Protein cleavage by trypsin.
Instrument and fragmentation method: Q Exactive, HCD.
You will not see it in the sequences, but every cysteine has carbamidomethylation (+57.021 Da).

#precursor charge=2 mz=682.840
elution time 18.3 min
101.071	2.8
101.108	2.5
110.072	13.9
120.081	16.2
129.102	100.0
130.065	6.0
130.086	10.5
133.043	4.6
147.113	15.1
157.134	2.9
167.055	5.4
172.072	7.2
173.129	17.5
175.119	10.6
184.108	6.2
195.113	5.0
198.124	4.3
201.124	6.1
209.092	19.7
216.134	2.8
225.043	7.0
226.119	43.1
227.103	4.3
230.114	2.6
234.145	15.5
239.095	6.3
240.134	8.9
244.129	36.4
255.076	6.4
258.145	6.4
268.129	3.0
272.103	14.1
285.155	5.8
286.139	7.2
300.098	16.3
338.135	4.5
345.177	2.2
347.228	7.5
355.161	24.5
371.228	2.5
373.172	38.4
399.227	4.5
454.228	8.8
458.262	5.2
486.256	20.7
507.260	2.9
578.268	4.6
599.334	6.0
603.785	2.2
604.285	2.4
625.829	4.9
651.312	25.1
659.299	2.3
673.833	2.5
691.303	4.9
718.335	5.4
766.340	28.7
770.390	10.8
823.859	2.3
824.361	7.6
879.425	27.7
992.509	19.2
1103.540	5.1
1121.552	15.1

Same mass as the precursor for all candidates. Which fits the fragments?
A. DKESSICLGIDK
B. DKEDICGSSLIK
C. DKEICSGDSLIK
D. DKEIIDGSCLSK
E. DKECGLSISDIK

D.

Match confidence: near certain
Peak assignments: y1+ = 147.113; y2+ = 234.145; y3+ = 347.228; y4+ = 507.260; y6+ = 651.312; y7+ = 766.340; y8+ = 879.425; y9+ = 992.509; y10+ = 1121.552; b2+ = 244.129; b3+ = 373.172; b4+ = 486.256; b5+ = 599.334; y1-H2O+ = 129.102; y1-NH3+ = 130.086; y10-H2O+ = 1103.540; b2-H2O+ = 226.119; b2-NH3+ = 227.103; b3-H2O+ = 355.161; a2+ = 216.134; a3+ = 345.177; a4+ = 458.262; parent-H2O++ = 673.833; int(LS-CO) = 173.129; int(LS) = 201.124; int(KE-H2O) = 240.134; int(KE) = 258.145; int(IDG) = 286.139; int(KEI) = 371.228; immonium K = 101.108; immonium C(cam) = 133.043